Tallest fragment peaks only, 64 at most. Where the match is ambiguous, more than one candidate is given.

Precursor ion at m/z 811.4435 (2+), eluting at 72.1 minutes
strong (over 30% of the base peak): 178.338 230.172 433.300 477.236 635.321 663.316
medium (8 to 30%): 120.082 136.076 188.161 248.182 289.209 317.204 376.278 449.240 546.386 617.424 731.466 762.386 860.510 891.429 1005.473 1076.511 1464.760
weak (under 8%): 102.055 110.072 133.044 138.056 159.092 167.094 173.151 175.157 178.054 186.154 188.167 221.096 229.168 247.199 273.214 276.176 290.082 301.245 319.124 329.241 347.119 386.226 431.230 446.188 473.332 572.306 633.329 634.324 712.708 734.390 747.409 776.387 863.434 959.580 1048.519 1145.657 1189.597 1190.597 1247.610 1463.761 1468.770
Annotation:
y1+: 376.278
y2+: 433.300
y3+: 546.386
y4+: 617.424
y5+: 731.466
y6+: 860.510
y7+: 959.580
y8+: 1145.657
b1+: 317.204
b2+: 477.236
b3+: 663.316
b4+: 762.386
b5+: 891.429
b6+: 1005.473
b7+: 1076.511
b8+: 1189.597
a1+: 289.209
a2+: 449.240
a3+: 635.321
a4+: 734.390
a5+: 863.434
a7+: 1048.519
internal-C(cam)W-CO: 319.124
internal-C(cam)W: 347.119
internal-C(cam)WV: 446.188
Imm-E: 102.055
Imm-C(cam): 133.044
Imm-W: 159.092
cleaved tag: 230.172
b8+ 13C: 1190.597
Best hit: (tmt)-SC(cam)WVENAIGK(tmt)
Posterior probability: 0.99
Other possibilities: none close
Calculated monoisotopic mass: 1620.8700 Da
Intensity explained: 72%
From protein: Neural cell adhesion molecule L1-like protein (CHL1, O00533)
Organism: Homo sapiens
Measured neutral mass: 1620.872 Da
Residues the ladder does not order: none

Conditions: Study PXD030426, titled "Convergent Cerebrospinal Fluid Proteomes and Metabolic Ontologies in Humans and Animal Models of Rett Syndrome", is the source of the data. Organisms in this study: Homo sapiens and Rattus norvegicus. Protease used: trypsin. Data were collected with HCD fragmentation on Orbitrap Fusion Lumos.